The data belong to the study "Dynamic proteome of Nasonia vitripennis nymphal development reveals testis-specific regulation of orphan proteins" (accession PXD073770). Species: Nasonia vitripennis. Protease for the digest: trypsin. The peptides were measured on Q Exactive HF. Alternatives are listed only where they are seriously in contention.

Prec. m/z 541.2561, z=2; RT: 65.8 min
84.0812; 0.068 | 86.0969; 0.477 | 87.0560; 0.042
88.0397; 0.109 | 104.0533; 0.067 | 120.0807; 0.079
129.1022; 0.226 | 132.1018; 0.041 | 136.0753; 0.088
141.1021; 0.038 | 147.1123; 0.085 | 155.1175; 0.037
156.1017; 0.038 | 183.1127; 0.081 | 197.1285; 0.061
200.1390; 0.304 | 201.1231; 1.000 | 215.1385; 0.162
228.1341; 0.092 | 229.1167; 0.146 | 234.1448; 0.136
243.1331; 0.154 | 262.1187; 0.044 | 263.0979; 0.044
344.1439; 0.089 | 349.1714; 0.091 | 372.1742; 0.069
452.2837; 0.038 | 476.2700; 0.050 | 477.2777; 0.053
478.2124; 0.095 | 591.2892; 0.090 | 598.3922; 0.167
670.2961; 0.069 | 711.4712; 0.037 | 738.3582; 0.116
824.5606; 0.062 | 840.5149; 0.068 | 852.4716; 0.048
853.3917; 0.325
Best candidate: DIDFLEDSK
Estimated confidence: 99%
Modifications: none
Formula: C47H72N10O19
Calculated mass: 1080.4975 Da
Matched intensity: 62%
Bonds covered: 7 of 8
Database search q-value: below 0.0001
Observed mass: 1080.498 Da
Peak annotations:
y1: 147.1123
y2: 234.1448
y3: 349.1714
y4: 478.2124
y5: 591.2892
y6: 738.3582
y7: 853.3917
b2: 229.1167
b3: 344.1439
y1-H2O: 129.1022
a1: 88.0397
a2: 201.1231
imm K-NH3: 84.0812
imm L/I: 86.0969
imm F: 120.0807
Probable second peptide in the scan: LEEIPLLQK, 2+, precursor 541.83. Ions: b2 243.1331, b3 372.1742, y5 598.3922, y6 711.4712, y7 840.5149